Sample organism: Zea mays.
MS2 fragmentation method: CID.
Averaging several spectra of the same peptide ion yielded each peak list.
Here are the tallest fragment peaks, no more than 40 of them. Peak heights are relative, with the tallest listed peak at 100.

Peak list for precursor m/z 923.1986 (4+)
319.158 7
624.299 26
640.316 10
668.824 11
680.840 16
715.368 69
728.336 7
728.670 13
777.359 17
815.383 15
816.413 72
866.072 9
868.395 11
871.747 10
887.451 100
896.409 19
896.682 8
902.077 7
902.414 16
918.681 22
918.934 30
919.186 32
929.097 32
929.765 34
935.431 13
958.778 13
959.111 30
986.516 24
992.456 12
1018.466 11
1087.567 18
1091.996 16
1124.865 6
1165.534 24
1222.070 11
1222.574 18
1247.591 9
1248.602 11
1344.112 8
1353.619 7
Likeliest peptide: KHTAPGVLSMAN[+0.9840]AGPNTN[+0.9840]GSQFFIC[+57.0215]TVATPWLDGK, 0.70; or KHTAPGVLSMAN[+0.9840]AGPN[+0.9840]TNGSQFFIC[+57.0215]TVATPWLDGK, 0.15
Peak labels, taking the likeliest candidate: y3 (319.158); y6 (715.368); y7 (816.413); y8 (887.451); y9 (986.516); y10 (1087.567); y11 (1247.591); y11²⁺ (624.299); y12²⁺ (680.840); b13²⁺ (640.316); b14²⁺ (668.824); b21²⁺ (1018.466); b22²⁺ (1091.996); b22³⁺ (728.336); b23²⁺ (1165.534); b23³⁺ (777.359); b24²⁺ (1222.070); b25³⁺ (868.395); b26³⁺ (902.077); b28³⁺ (958.778); b29³⁺ (992.456); b19-NH3²⁺ (902.414); b26-NH3²⁺ (1344.112); precursor-H2O⁴⁺ (918.681); precursor-NH3⁴⁺ (918.934); b22³⁺ isotope (728.670); precursor-NH3⁴⁺ isotope (919.186); b28³⁺ isotope (959.111); b24²⁺ isotope (1222.574); y11 isotope (1248.602)